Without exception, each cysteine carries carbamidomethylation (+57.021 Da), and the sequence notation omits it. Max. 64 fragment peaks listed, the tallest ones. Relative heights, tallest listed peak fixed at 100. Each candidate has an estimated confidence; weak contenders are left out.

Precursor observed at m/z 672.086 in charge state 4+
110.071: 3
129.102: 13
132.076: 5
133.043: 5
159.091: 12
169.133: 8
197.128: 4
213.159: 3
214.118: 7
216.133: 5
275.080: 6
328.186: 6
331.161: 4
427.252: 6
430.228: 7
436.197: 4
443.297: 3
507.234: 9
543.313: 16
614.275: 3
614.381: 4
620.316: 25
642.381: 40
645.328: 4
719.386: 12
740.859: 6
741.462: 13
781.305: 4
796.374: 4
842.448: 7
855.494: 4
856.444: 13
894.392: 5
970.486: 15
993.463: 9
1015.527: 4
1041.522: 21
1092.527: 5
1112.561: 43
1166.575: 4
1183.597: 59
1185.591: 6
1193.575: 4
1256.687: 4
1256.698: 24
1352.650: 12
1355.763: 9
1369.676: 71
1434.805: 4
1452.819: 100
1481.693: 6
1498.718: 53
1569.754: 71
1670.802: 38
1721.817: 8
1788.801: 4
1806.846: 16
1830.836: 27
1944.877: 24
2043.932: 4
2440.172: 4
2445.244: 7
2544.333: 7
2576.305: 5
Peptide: SKDVLVVNCTAEWAAANHVLATCR 0.98
Chemical formula: C114H185N35O36S2; Matched intensity: 69%; Bond coverage: 20 of 23; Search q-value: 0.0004; Species: Homo sapiens; Measured neutral mass: 2684.315 Da
Annotation: 436.20 is y3 +TCR, 507.23 is y4 +A, 620.32 is y5 +L, 719.39 is y6 +V, 856.44 is y7 +H, 970.49 is y8 +N, 1041.52 is y9 +A, 1112.56 is y10 +A, 1183.60 is y11 +A, 1369.68 is y12 +W, 1498.72 is y13 +E, 1569.75 is y14 +A, 1670.80 is y15 +T, 1830.84 is y16 +C, 1944.88 is y17 +N, 2043.93 is y18 +V, 216.13 is b2 +SK, 331.16 is b3 +D, 430.23 is b4 +V, 543.31 is b5 +L, 642.38 is b6 +V, 855.49 is b8 +VN, 1015.53 is b9 +C, 1166.58 is y11-NH3, 1352.65 is y12-NH3, 1481.69 is y13-NH3, 740.86 is y13-H2O++, 614.38 is a6, 213.16 is internal VL, 214.12 is internal VN, 275.08 is internal NC, 328.19 is internal DVL, 427.25 is internal DVLV, 110.07 is imm(H), 133.04 is imm(C(cam)), 159.09 is imm(W)

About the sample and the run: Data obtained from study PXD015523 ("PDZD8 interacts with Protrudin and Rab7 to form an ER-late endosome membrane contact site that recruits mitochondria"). Biological source: Homo sapiens. Conditions of this sample: strain: HCT116; material: cells; treatment: DSP crosslinking; extract: immunoprecipitation, on-bead tryptic digest. The digesting enzyme was trypsin. MS used: Q Exactive Plus. Fragments with a clear isotope pattern were recalculated as singly charged ions.